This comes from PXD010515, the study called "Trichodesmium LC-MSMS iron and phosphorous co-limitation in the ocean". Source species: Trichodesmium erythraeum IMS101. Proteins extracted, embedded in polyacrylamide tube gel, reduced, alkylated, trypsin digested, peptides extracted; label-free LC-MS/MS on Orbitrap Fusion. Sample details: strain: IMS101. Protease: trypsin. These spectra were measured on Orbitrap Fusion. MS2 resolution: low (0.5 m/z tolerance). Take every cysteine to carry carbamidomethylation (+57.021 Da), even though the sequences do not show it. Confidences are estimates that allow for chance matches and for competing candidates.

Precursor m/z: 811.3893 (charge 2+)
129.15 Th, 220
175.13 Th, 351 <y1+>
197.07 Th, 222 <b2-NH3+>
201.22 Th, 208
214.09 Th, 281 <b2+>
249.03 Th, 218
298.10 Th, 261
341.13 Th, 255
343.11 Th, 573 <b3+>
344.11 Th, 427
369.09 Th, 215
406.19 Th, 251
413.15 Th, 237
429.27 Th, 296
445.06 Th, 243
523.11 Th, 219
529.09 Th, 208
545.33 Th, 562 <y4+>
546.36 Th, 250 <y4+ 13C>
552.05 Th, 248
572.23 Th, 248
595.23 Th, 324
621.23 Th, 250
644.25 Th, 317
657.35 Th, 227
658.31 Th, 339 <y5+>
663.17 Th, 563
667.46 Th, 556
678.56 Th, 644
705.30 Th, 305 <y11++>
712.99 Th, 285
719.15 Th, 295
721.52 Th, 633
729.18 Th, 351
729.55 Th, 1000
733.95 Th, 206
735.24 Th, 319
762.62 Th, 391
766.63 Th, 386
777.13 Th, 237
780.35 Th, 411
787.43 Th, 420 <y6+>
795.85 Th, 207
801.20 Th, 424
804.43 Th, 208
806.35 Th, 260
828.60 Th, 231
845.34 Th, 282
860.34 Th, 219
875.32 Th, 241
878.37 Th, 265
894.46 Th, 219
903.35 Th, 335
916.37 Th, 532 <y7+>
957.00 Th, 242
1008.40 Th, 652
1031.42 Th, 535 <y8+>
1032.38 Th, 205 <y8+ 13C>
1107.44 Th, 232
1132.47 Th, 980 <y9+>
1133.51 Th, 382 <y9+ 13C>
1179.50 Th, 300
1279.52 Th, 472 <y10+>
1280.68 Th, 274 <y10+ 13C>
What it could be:
#1 VNEFTDEELEQLR: 99%
Modifications: none | Elemental formula: C69H108N18O27 | Theoretical neutral mass: 1620.7631 Da | Mass error: +0.6 ppm | Explained intensity: 30% | Backbone bonds with an ion: 9 of 12 | From protein: DUF1822 family protein (Tery_0525, Q118U7) | Location: 230-242 | Taxon: Trichodesmium erythraeum | Measured neutral mass: 1620.764 Da